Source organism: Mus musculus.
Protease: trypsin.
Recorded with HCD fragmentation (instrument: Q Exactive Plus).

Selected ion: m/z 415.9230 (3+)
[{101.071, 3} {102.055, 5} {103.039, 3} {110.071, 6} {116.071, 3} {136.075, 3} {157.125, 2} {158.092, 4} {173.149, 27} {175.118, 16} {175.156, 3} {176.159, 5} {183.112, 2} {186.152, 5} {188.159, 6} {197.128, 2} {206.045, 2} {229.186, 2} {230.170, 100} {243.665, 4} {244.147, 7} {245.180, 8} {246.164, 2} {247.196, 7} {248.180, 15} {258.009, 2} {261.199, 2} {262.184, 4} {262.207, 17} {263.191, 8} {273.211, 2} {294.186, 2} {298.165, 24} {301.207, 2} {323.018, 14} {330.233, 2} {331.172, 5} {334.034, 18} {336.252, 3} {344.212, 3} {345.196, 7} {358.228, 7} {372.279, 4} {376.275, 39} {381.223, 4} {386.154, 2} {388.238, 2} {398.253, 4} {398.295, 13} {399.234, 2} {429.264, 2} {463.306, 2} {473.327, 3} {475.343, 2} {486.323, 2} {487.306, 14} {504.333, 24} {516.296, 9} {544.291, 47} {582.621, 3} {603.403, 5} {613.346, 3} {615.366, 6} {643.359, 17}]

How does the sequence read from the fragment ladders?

The precursor m/z of 415.9230 at charge 3+ translates to a neutral mass of 1244.747 Da.

y series | from C-terminus | start H2O + H+ (19.018):
y1 376.275: +357.257 = K(+229.16)
y2 504.333: +128.058 = Q
y3 603.403: +99.070 = V
Taking the last y ion from MH+ leaves 642.35 = a gap (residues unknown)

b series, read from the N-terminus, beginning at a proton (1.007):
b1 358.228: +357.221 = Q with the terminal +229.16
b? 544.291: +186.063 = possibly W, or A + D, or E + G (order not shown)
b? 643.359: +99.068 = V
MH+ - H2O - last b ion: 584.38 = a gap (residues unknown)

From these steps alone: (tmt)-Q<186.063>VVQK(tmt).

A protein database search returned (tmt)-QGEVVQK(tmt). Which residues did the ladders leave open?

GE weighs 186.064, for the gap of 186.063.
Whole peptide: calculated 1244.749 Da, measured 1244.747.

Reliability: firm
Fragment annotation:
Q immonium	101.071
E immonium	102.055
whole tag	230.170
a1	330.233
b1	358.228
y1	376.275
y2-H2O	486.323
y2-NH3	487.306
y2	504.333
a3	516.296
b3	544.291
y3	603.403
a4	615.366
b4	643.359